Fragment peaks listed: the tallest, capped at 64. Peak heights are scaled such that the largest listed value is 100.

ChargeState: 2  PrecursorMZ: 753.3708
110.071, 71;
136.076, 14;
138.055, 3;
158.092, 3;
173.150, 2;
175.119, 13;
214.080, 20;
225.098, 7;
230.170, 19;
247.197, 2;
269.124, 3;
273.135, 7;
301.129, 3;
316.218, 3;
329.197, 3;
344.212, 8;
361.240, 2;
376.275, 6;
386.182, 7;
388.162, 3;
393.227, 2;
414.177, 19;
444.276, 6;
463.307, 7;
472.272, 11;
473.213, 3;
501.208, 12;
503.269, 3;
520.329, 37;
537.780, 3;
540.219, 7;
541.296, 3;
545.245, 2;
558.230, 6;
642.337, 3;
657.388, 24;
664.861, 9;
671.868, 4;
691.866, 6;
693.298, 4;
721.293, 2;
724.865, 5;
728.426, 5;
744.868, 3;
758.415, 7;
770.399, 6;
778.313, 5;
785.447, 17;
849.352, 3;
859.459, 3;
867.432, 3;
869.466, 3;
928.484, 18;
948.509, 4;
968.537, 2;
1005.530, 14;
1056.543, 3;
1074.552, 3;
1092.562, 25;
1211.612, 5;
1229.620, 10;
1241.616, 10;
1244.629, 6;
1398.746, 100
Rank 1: [Acetyl]-AYHSGYGAHGSK[TMT6plex] (prob. 0.99)
Modified residues: acetylation on the N-terminus and a TMT 6/10/11-plex tag on K12; Monoisotopic mass: 1504.7262 Da; Mass error: +0.6 ppm; Bonds covered: 10 of 11; Source protein: Protein YIF1A (YIF1A, O95070); Protein's organism: Homo sapiens; Stretches of unproven order: A1-Y2
Assigned peaks:
- 110.071: Imm-H
- 136.076: Imm-Y
- 225.098: int(HS)
- 230.170: cleaved tag
- 273.135: int(YH-CO)
- 301.129: int(YH)
- 376.275: y1
- 386.182: a3
- 388.162: int(YHS)
- 393.227: y6 2+
- 414.177: b3
- 463.307: y2
- 473.213: a4
- 501.208: b4
- 503.269: y8 2+
- 520.329: y3
- 537.780: y9-H2O 2+
- 540.219: b5-H2O
- 558.230: b5
- 657.388: y4
- 693.298: a6
- 721.293: b6
- 728.426: y5
- 778.313: b7
- 785.447: y6
- 849.352: b8
- 948.509: y7
- 1005.530: y8
- 1074.552: y9-H2O
- 1092.562: y9
- 1211.612: y10-H2O
- 1229.620: y10

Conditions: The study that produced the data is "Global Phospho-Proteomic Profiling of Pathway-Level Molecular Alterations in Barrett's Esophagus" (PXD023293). Species of origin: Homo sapiens. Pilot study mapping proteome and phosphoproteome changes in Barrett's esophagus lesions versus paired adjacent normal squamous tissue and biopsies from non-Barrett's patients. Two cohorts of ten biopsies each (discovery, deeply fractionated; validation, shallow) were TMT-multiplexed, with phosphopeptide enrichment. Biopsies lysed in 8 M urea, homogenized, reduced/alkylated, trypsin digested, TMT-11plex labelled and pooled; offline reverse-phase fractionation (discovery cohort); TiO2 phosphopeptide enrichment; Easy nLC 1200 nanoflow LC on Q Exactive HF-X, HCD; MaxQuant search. Recorded for this sample: material: esophageal biopsy; multiplexed: Barrett's esophagus, paired adjacent normal and non-Barrett's control biopsies. Proteins were digested with trypsin. The spectra were recorded on Q Exactive HF-X. Note that fragments of known charge are reported as if singly charged.